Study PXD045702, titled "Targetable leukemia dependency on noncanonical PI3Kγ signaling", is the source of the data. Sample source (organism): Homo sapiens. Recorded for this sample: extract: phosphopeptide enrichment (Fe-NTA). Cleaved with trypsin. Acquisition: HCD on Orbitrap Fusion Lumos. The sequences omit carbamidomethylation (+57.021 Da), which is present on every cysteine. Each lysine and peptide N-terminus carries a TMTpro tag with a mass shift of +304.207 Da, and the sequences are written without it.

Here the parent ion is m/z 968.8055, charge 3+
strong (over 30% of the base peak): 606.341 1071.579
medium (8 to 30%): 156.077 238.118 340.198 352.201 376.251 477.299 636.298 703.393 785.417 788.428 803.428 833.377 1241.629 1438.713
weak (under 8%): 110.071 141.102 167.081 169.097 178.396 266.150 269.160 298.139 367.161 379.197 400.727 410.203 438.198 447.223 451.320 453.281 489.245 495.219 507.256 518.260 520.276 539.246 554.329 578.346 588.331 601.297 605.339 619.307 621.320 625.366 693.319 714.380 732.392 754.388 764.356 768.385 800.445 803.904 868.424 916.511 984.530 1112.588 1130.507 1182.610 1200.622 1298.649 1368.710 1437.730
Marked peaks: 156.08 is y(1) +H; 269.16 is y(2) +I; 340.20 is y(3) +A; 453.28 is y(4) +L; 554.33 is y(5) +T; 625.37 is y(6) +A; 788.43 is y(7) +Y; 1071.58 is y(10) +PSV; 1200.62 is y(11) +E; 1368.71 is y(13) +PA; 376.25 is b(1) +A; 477.30 is b(2) +T; 606.34 is b(3) +E; 703.39 is b(4) +P; 800.45 is b(5) +P; 984.53 is b(7) +PS; 1112.59 is b(8) +Q; 1241.63 is b(9) +E; 1298.65 is b(10) +G; 1182.61 is y(11)-H2O; 1437.73 is y(14)-H3PO4; 588.33 is b(3)-H2O; 1438.71 is b(12)-H3PO4; 578.35 is a(3); 141.10 is int. PA-CO; 169.10 is int. PA; 298.14 is int. PAE; 379.20 is int. PPPS; 410.20 is int. PPSQ; 447.22 is int. PSVY; 507.26 is int. PPPSQ; 518.26 is int. PSVYA; 539.25 is int. PPSQE; 619.31 is int. PSVYAT; 636.30 is int. PPPSQE; 110.07 is imm(H)
ID: ATEPPPSQEGAS[Phospho]PAEPSVYATLAIH - 99%
PTMs: phosphorylation on S12; Chemical formula: C119[13C]7H196N29[15N]2O45P; Mass error: +1.1 ppm; Protein's organism: Homo sapiens; Measured neutral mass: 2903.395 Da; Order not fixed by the main ion series: P6-S7, A11-S12, P13-A14, P16-V18